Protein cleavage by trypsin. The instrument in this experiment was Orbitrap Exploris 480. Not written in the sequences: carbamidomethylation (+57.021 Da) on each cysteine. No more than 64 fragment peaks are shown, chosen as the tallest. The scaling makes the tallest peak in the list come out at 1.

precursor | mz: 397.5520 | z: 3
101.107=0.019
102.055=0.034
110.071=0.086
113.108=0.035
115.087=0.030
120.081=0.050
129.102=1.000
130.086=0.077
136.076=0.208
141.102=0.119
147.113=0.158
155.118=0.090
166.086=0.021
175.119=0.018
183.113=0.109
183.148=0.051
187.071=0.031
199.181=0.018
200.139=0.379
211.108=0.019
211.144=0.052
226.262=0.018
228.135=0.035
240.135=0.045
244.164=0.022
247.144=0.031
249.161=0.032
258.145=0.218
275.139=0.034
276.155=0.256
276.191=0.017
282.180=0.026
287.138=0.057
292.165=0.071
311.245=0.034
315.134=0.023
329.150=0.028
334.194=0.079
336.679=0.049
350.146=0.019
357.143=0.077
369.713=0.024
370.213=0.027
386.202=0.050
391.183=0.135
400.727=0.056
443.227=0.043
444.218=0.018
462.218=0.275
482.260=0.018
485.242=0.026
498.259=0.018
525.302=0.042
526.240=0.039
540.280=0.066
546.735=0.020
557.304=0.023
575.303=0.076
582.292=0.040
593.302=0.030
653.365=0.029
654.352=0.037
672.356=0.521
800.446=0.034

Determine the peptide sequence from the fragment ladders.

For precursor m/z 397.5520 and charge 3+: neutral mass 1189.634 Da.

y ladder, read from the C-terminal end, beginning with water plus a proton (19.018):
y1 147.113: +128.095 = K
y2 276.155: +129.042 = E
y3 391.183: +115.028 = D
y4 462.218: +71.035 = A
y5 575.303: +113.085 = L/I
y6 672.356: +97.053 = P
y7 800.446: +128.090 = K
Mass difference, last y ion to MH+: 390.20 = an unassigned stretch

Result: <390.20>KPLADEK, incomplete where a mass is shown. L = Leu or Ile.

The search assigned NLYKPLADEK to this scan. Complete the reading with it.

390.20 = NLY (calculated 390.190)
Peptide mass: 1189.634 Da (calculated).

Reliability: near certain, 99%
Annotated peaks: 101.107 -> immonium K, 102.055 -> immonium E, 129.102 -> y1-H2O, 130.086 -> y1-NH3, 136.076 -> immonium Y, 147.113 -> y1, 183.148 -> PL-CO internal, 187.071 -> AD internal, 200.139 -> a2, 211.108 -> b2-NH3, 211.144 -> PL internal, 228.135 -> b2, 258.145 -> y2-H2O, 276.155 -> y2, 282.180 -> PLA internal, 292.165 -> YK internal, 336.679 -> y6++, 391.183 -> y3, 400.727 -> y7++, 462.218 -> y4, 482.260 -> y8++, 575.303 -> y5, 654.352 -> y6-H2O, 672.356 -> y6, 800.446 -> y7